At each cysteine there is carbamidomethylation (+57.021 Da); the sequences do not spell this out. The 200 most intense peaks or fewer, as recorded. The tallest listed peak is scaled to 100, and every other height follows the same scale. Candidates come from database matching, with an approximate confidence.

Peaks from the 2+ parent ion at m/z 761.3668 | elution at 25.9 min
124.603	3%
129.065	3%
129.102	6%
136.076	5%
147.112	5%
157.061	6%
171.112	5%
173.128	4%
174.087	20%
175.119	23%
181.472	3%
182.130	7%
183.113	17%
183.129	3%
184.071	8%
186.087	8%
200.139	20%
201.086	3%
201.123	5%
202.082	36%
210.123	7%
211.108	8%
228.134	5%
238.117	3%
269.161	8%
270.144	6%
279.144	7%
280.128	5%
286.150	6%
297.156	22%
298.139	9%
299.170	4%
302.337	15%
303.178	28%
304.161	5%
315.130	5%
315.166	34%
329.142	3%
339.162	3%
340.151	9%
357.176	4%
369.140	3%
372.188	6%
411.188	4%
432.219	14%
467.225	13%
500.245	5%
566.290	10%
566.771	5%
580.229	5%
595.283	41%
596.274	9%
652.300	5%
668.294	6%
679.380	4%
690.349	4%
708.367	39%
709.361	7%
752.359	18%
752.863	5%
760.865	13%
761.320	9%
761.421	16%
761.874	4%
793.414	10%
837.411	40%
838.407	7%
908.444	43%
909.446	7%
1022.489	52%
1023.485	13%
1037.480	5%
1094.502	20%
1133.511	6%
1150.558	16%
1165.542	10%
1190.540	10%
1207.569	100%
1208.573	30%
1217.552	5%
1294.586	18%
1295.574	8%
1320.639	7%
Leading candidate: NSLGQNAELYEQR (99%)
Matched intensity: 70% | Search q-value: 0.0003 | Precursor neutral mass: 1520.719 Da | Residues whose order the peaks leave open: N1-S2
Peak labels: 1207.569 = y10 | 1022.489 = y8 | 908.444 = y7 | 595.283 = y4 | 837.411 = y6 | 708.367 = y5 | 202.082 = b2 | 315.166 = b3 | 1208.573 = y10 isotope | 303.178 = y2 | 175.119 = y1 | 297.156 = b3-18 | 174.087 = a2 | 752.359 = precursor-18^2 | 183.113 = SL-18 internal | 1150.558 = y9 | 432.219 = y3 | 1023.485 = y8 isotope | 1190.540 = y10-17 | 298.139 = b3-17 | 596.274 = b6-18 | 186.087 = GQ internal | 184.071 = b2-18 | 1320.639 = y11 | 838.407 = y6 isotope | 909.446 = y7 isotope | 1133.511 = y9-17 | 286.150 = y2-17 | 372.188 = b4 | 668.294 = b7-17 | 752.863 = precursor-18^2 isotope | 201.123 = SL internal | 315.130 = NAE internal | 171.112 = LG internal | 566.771 = y9-18^2 | 500.245 = b5 | 136.076 = imm. Y | 173.128 = SL-28 internal | 690.349 = y5-18 | 299.170 = LGQ internal | 201.086 = AE internal
Likely co-fragmented peptide: QVEAGEDNIVYER, 2+, precursor 761.36. Ions: 228.134 = b2 | 304.161 = y2 | 357.176 = b3 | 467.225 = y3 | 566.290 = y4 | 679.380 = y5 | 793.414 = y6 | 1165.542 = y10 | 1294.586 = y11

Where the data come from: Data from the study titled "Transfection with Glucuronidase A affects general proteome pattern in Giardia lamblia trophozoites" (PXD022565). Organism(s): Giardia duodenalis assemblage B. The sample: strain: WBC6; material: trophozoites; genotype: wild type (untransfected); medium: modified TYI-S-33. The enzyme used for digestion was trypsin. Acquisition: HCD on Q Exactive HF.